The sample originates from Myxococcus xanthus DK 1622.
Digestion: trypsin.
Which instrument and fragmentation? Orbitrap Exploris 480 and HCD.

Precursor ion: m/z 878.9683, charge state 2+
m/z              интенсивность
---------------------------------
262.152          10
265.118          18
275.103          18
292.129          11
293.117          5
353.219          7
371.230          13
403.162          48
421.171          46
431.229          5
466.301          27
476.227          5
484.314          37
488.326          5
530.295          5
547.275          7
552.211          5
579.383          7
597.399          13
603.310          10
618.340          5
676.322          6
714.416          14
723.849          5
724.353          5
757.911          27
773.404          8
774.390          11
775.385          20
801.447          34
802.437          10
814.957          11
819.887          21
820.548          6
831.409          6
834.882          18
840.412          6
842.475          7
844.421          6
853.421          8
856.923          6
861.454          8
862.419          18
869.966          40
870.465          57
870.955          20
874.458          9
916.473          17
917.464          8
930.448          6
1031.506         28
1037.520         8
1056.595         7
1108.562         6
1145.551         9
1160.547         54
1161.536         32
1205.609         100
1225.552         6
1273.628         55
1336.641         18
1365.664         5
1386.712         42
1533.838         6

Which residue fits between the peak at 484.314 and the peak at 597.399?
A residue mass of 113.084, that of leucine or isoleucine (L/I), matches the observed gap of 113.085.

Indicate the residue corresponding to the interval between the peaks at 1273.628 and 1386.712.
A gap of 113.084 fits leucine or isoleucine (L/I), residue mass 113.084.

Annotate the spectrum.
262.152 -> y2 +SR; 488.326 -> y4 +LL; 714.416 -> y6 +PE; 801.447 -> y7 +S; 916.473 -> y8 +D; 1031.506 -> y9 +D; 1160.547 -> y10 +E; 1273.628 -> y11 +L; 1386.712 -> y12 +L; 757.911 -> y13++ +K; 371.230 -> b3 +ELK; 484.314 -> b4 +L; 597.399 -> b5 +L; 353.219 -> b3-H2O; 466.301 -> b4-H2O; 579.383 -> b5-H2O; 869.966 -> p-H2O++; 870.465 -> p-NH3++

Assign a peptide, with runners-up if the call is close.
ELKLLEDDSPELLSR
Confidence: very high
Other candidates: none

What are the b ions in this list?
b3, b4 and b5.